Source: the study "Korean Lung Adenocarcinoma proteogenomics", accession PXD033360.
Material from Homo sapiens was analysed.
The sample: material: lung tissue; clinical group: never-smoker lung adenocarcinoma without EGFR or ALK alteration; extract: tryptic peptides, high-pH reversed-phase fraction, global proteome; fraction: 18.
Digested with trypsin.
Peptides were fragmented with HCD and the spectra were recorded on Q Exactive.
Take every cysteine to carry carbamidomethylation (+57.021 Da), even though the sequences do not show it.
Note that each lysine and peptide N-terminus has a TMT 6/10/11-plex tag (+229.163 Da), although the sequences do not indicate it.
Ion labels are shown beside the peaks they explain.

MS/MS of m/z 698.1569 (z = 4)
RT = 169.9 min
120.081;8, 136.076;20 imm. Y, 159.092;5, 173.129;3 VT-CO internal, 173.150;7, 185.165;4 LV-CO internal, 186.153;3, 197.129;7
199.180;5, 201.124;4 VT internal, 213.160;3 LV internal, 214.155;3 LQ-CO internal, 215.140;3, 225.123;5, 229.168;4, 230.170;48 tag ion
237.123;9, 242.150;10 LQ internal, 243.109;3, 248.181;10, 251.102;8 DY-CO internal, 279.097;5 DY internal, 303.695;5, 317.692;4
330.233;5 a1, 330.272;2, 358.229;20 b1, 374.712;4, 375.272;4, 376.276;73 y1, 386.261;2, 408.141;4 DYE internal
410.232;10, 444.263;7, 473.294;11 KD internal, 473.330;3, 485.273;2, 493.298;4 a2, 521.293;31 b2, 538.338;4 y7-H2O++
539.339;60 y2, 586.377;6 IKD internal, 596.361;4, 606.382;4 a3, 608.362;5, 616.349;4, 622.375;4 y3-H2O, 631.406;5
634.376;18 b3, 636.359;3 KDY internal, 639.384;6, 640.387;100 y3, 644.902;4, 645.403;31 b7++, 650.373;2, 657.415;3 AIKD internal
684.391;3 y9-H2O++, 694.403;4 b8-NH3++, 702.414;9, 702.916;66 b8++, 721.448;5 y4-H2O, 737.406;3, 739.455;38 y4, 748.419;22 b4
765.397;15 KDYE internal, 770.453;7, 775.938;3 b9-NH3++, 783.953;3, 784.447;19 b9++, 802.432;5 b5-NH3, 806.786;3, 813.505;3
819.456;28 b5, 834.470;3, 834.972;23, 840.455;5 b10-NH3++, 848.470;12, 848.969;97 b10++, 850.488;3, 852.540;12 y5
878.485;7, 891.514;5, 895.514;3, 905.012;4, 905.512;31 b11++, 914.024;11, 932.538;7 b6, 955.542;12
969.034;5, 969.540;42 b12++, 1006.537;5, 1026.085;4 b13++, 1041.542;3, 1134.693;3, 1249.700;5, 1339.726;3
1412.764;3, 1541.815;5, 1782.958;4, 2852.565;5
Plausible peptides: {"QYINAIKDYELQLVTYK": 0.99}
Chemical formula: C122[13C]12H212N25[15N]3O35; Calculated mass: 2788.5984 Da; Source protein: Plectin (PLEC, Q15149); Measured neutral mass: 2788.598 Da; Residues whose order the peaks leave open: none